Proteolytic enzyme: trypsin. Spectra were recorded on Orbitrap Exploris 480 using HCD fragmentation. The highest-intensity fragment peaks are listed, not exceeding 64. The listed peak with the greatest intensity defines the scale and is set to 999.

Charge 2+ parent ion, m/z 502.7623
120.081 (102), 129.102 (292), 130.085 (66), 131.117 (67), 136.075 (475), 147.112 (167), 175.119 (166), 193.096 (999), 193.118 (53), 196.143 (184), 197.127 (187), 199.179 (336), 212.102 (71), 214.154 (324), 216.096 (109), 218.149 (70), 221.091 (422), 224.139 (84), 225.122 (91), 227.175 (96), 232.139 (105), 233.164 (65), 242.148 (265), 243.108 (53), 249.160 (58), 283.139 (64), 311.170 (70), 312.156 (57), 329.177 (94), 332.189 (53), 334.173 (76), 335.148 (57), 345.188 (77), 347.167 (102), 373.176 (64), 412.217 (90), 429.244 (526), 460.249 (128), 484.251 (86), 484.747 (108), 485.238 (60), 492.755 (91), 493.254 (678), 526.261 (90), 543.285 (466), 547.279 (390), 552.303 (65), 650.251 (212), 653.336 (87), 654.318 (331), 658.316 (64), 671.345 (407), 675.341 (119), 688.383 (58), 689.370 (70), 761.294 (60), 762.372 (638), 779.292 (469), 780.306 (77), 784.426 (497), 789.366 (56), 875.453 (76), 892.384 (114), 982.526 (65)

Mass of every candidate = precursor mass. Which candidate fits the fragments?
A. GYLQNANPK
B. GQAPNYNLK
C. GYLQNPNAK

Choice C, GYLQNPNAK.

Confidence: near certain, 99%
Interpreted peaks:
147.11  y1+
218.15  y2+
332.19  y3+
429.24  y4+
543.29  y5+
671.35  y6+
784.43  y7+
221.09  b2+
334.17  b3+
129.10  y1-H2O+
130.09  y1-NH3+
412.22  y4-NH3+
526.26  y5-NH3+
654.32  y6-NH3+
193.10  a2+
212.10  int. NP
214.15  int. LQ-CO
242.15  int. LQ
243.11  int. QN
283.14  int. PNA
136.08  imm(Y)